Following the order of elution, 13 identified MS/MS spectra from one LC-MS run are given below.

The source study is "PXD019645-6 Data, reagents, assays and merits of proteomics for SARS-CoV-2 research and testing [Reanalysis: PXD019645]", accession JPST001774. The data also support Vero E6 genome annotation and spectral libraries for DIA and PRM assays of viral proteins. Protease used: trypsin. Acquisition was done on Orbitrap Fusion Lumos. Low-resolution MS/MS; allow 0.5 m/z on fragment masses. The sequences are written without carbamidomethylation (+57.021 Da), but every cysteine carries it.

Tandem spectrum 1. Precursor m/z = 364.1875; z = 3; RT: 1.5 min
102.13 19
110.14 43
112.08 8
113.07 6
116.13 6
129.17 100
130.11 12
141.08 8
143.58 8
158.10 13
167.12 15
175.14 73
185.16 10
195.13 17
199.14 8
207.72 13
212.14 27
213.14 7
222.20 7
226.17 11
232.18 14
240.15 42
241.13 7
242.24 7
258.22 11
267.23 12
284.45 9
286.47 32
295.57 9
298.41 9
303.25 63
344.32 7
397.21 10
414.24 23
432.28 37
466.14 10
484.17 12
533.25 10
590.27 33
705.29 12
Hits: {"QEKDGTEKR": 0.99}
Modifications: none
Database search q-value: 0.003
Precursor neutral mass: 1089.541 Da
Fragment annotation:
y1-NH3: 158.10
y1: 175.14
b2-H2O: 240.15
b2 or y4-H2O++: 258.22
y4++: 267.23
y5++: 295.57
y2: 303.25
y6-H2O++: 344.32
y3-H2O: 414.24
y3: 432.28
y4: 533.25
y5: 590.27
y6: 705.29

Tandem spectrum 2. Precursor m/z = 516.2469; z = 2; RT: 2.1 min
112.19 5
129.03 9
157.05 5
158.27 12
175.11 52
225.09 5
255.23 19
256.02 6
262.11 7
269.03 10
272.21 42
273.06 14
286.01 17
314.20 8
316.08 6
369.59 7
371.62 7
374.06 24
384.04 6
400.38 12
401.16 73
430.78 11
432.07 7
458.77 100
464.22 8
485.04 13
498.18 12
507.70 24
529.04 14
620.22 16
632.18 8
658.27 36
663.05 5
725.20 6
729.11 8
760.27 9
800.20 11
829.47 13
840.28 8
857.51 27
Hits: {"DRQEEAQR": 0.99}
Modifications: none
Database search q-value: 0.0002
Precursor neutral mass: 1030.479 Da
Fragment annotation:
y1-H2O: 157.05
y1: 175.11
b2-NH3: 255.23
b2: 272.21
y2-NH3: 286.01
y6-H2O++: 371.62
y3: 374.06
b3: 400.38
y7++: 458.77
b4: 529.04
y5: 632.18
b5: 658.27
b6: 729.11
y6: 760.27
b7-NH3: 840.28
b7: 857.51

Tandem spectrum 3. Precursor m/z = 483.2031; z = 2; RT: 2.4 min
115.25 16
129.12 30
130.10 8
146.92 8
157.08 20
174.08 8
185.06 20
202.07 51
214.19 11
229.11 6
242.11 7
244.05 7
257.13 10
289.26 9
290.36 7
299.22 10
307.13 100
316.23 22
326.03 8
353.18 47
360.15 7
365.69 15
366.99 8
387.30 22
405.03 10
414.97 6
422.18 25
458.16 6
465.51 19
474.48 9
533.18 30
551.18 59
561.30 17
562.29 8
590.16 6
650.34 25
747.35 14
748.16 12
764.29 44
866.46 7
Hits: {"SNNVEDCK": 0.99}
Modifications: only the fixed ones
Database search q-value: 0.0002
Precursor neutral mass: 964.392 Da
Fragment annotation:
y1-H2O: 129.12
a2: 174.08
b2-NH3: 185.06
b2: 202.07
b3-NH3: 299.22
y2: 307.13
b3: 316.23
y3: 422.18
precursor-H2O++: 474.48
y4-H2O: 533.18
y4: 551.18
y5: 650.34
y6-NH3: 747.35
y6: 764.29

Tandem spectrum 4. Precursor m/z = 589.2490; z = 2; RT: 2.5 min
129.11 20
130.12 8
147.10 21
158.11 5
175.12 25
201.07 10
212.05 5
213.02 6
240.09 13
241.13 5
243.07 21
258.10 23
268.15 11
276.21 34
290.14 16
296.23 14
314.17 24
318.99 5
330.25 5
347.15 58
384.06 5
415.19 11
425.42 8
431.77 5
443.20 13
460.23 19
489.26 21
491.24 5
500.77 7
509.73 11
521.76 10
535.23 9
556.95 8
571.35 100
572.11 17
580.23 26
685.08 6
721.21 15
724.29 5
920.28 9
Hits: {"QEAQGECEAR": 0.99}
Modifications: only the fixed ones
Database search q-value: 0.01
Precursor neutral mass: 1176.483 Da
Fragment annotation:
y1-NH3: 158.11
y1: 175.12
b2-H2O: 240.09
b2: 258.10
y7++: 425.42
y4: 535.23
precursor-H2O++: 580.23
y6: 721.21
y8: 920.28

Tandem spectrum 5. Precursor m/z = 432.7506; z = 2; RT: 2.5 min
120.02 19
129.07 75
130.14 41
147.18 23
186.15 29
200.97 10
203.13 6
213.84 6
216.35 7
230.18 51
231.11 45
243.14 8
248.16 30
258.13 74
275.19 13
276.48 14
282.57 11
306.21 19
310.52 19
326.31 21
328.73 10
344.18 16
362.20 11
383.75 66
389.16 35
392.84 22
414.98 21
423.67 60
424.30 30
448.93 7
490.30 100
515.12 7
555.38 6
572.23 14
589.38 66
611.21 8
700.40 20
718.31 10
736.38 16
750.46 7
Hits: {"QFVTGGKK": 0.98}
Modifications: none
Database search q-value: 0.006
Precursor neutral mass: 863.487 Da
Fragment annotation:
imm(F): 120.02
y1-H2O: 129.07
y1: 147.18
a2: 248.16
b2-H2O: 258.13
y2: 275.19
y4: 389.16
precursor-H2O++: 423.67
y5: 490.30
b5-H2O: 515.12
b6-H2O or y6-NH3: 572.23
y6: 589.38
b7-H2O: 700.40
b7: 718.31
y7: 736.38

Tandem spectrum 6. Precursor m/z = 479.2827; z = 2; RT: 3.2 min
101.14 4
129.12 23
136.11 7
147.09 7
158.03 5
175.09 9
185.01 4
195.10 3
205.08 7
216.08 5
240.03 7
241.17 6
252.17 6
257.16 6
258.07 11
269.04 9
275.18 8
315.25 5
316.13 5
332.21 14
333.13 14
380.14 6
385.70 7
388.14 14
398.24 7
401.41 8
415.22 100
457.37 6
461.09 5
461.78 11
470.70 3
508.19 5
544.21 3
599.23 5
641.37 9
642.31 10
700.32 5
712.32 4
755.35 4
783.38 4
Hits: {"TRGQVGLAR": 0.85}
Modifications: none
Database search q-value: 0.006
Precursor neutral mass: 956.551 Da
Fragment annotation:
y1-NH3: 158.03
y1: 175.09
b2-H2O: 240.03
b2: 258.07
b3: 315.25
y4-H2O: 398.24
a4: 415.22
b6: 599.23
y7: 700.32
b7: 712.32
b8: 783.38

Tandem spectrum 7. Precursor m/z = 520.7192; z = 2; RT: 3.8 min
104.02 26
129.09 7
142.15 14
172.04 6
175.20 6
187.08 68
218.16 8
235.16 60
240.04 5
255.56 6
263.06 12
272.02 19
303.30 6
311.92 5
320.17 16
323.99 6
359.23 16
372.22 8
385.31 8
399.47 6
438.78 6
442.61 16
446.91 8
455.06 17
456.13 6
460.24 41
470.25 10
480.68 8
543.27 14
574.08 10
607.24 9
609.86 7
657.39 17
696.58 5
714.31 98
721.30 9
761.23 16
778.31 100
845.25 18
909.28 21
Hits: {"MMGNM(ox)TSPR": 0.99}
Modifications: oxidation on M5
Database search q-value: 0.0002
Precursor neutral mass: 1039.424 Da
Fragment annotation:
y1: 175.20
a2: 235.16
b2: 263.06
y2: 272.02
b3: 320.17
y3: 359.23
y8++: 455.06
y4: 460.24
y5: 607.24
y6: 721.30
y7-NH3: 761.23
y7: 778.31
y8: 909.28

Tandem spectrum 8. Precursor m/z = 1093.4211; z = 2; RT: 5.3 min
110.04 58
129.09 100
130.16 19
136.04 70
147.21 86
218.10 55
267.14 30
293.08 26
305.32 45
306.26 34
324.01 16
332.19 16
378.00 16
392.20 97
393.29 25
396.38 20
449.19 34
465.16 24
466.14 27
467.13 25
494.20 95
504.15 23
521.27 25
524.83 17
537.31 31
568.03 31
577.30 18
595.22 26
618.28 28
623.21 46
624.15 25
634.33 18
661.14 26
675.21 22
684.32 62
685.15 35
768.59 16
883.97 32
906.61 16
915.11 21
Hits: {"GLGEHEM(ox)DEDEEDYESSAK": 0.99}
Modifications: oxidation on M7
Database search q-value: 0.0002
Precursor neutral mass: 2184.828 Da
Fragment annotation:
imm(H): 110.04
y1-H2O: 129.09
imm(Y): 136.04
y1: 147.21
y2: 218.10
y3: 305.32
y4: 392.20
y4 iso1: 393.29
a5: 466.14
b5: 494.20
y5-NH3: 504.15
y5: 521.27
a6: 595.22
b6: 623.21
y6: 684.32
y6 iso1: 685.15

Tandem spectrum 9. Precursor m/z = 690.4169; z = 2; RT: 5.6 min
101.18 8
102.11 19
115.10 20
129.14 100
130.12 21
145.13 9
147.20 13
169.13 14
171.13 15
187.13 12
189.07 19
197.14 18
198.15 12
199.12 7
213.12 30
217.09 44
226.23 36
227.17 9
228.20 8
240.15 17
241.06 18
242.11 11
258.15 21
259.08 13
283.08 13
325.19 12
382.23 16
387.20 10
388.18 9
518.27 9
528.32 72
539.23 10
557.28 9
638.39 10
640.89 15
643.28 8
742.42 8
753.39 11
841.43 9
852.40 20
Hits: {"VPVKDVVDPGKVK": 0.99}
Modifications: none
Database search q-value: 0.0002
Precursor neutral mass: 1378.819 Da
Fragment annotation:
y1-H2O: 129.14
y1: 147.20
a2: 169.13
b2: 197.14
y5: 528.32
b5: 539.23
b6: 638.39
y12++: 640.89
y6: 643.28
y7: 742.42
y8: 841.43
b8: 852.40

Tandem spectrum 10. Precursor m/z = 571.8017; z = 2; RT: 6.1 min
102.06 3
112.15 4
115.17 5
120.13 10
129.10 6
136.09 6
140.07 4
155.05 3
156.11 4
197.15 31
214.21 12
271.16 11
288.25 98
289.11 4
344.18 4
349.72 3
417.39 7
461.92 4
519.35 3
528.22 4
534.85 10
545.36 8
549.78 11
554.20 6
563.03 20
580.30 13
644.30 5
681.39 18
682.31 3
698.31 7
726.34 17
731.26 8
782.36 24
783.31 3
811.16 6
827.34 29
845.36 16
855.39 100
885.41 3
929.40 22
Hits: {"GRFTTYEIR": 0.99}
Modifications: none
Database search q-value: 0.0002
Precursor neutral mass: 1141.589 Da
Fragment annotation:
imm(F): 120.13
imm(Y): 136.09
b2-NH3: 197.15
b2: 214.21
y2-NH3: 271.16
y2: 288.25
b3-NH3: 344.18
y3: 417.39
b5-H2O: 545.36
precursor-H2O++: 563.03
y4: 580.30
y5: 681.39
y5 iso1: 682.31
a6: 698.31
b6: 726.34
y6: 782.36
y6 iso1: 783.31
a7: 827.34
b7: 855.39
y7: 929.40

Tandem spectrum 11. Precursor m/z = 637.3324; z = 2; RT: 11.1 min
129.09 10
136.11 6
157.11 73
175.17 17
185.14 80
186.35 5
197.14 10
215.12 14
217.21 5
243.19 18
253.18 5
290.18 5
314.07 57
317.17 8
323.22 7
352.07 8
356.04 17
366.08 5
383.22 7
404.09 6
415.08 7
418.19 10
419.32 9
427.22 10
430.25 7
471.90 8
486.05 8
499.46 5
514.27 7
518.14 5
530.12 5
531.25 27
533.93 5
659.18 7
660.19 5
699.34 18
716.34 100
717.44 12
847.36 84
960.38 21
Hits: {"ALELMGQLQDR": 0.99}
Modifications: none
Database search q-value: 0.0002
Precursor neutral mass: 1272.650 Da
Fragment annotation:
a2: 157.11
y1: 175.17
b2: 185.14
y2: 290.18
b3: 314.07
y3: 418.19
b4: 427.22
y8-H2O++: 471.90
y4-NH3: 514.27
y4: 531.25
y5: 659.18
y6-NH3: 699.34
y6: 716.34
y6 iso1: 717.44
y7: 847.36
y8: 960.38

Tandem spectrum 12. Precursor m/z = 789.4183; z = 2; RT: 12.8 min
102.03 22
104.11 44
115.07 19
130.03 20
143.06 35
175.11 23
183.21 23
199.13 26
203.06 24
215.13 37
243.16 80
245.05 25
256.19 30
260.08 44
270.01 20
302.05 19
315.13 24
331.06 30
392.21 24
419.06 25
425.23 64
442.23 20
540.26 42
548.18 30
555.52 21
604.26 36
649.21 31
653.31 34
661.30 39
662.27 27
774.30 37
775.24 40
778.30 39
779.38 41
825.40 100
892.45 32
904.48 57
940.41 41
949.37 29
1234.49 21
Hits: {"AALDGPLDTALDHLR": 0.99}
Modifications: none
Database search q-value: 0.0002
Precursor neutral mass: 1576.822 Da
Fragment annotation:
a2: 115.07
b2: 143.06
y1: 175.11
b3: 256.19
y3: 425.23
y4: 540.26
y11++: 604.26
y5: 653.31
y7: 825.40
y8: 940.41

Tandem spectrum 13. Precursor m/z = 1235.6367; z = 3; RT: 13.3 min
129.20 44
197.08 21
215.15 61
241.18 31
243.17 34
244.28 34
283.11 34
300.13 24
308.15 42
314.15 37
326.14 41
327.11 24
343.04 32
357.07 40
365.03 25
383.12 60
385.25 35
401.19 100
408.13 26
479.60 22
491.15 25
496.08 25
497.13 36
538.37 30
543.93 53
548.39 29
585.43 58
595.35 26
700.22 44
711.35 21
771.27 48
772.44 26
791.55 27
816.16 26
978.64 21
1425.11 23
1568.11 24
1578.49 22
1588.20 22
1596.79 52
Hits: {"EITGIGPSTTTETETIAKYEIMDGAPVKGESIPIR": 0.90}
Modifications: none
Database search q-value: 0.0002
Precursor neutral mass: 3703.888 Da
Fragment annotation:
a2: 215.15
b2: 243.17
b3-H2O: 326.14
b4-H2O: 383.12
y3: 385.25
b4: 401.19
y10++: 548.39
y5: 585.43
y7: 771.27
y7 iso1: 772.44
y26++: 1425.11
y29++: 1568.11
y30++: 1596.79